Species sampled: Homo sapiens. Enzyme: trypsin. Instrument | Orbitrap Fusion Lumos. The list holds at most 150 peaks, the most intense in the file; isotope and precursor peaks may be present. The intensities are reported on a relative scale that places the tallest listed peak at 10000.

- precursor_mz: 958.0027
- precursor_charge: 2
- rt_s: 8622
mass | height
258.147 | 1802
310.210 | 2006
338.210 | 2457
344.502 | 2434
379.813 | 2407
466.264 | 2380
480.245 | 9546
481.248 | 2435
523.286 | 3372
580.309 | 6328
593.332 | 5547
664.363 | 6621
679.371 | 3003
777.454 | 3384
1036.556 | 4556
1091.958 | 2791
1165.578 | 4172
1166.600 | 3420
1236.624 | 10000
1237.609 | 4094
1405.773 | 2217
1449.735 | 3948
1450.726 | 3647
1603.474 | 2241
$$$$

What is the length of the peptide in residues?
18 amino acid residues.

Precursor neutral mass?
That works out to 1913.991 Da: (m/z − 1.00728) × 2.

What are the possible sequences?
(-17.03)-QLIQGGVAEC(+57.02)VLALGFEK
How sure: 0.99

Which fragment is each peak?
y4 (480.245) | y5 (593.332) | y6 (664.363) | y7 (777.454) | y9 (1036.556) | y10 (1165.578) | y11 (1236.624) | y14 (1449.735) | b3 (338.210) | b4 (466.264) | b5 (523.286) | b6 (580.309) | b7 (679.371) | y2-H2O (258.147) | a3 (310.210) | y4 13C (481.248) | y14 13C (1450.726)

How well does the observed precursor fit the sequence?
Against the calculated m/z of 958.0033, the error is -0.6 ppm.